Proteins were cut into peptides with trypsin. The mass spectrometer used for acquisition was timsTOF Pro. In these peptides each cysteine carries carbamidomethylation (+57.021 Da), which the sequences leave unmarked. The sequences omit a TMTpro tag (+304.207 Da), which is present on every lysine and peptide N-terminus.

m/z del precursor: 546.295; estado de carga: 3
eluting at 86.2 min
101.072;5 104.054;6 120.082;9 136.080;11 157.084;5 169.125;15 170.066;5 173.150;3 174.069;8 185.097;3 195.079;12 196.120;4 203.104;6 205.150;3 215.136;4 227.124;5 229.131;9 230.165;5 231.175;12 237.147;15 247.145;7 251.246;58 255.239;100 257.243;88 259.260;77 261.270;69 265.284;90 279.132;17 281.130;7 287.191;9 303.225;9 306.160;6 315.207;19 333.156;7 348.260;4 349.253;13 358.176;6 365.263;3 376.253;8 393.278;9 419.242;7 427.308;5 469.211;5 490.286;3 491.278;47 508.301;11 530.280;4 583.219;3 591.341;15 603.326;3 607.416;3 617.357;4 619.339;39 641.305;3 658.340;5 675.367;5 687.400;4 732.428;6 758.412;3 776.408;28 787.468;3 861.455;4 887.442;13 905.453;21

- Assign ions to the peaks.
  306.160: y2 +MR
419.242: y3 +L
675.367: y5 +QQ
776.408: y6 +T
905.453: y7 +E
376.253: b1 +A
491.278: b2 +D
619.339: b3 +Q
732.428: b4 +I
861.455: b5 +E
530.280: y4-17
658.340: y5-17
758.412: y6-18
887.442: y7-18
348.260: a1
591.341: a3
358.176: int. TQQ
101.072: Imm-Q
104.054: Imm-M

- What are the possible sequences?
  ADQIETQQLMR
Match confidence: confident
Lower-ranked matches: none in contention

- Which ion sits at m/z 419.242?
  Peak at m/z 419.242, assigned y3: the last 3 residues (LMR), charge 1+.

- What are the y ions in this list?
  y2, y3, y5, y6 and y7.

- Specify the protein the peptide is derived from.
  EH domain-containing protein 3 (Ehd3, G3I4G0), residues 221 to 231 (not unique: other genes encoding it, 2).

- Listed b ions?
  b1, b2, b3, b4 and b5.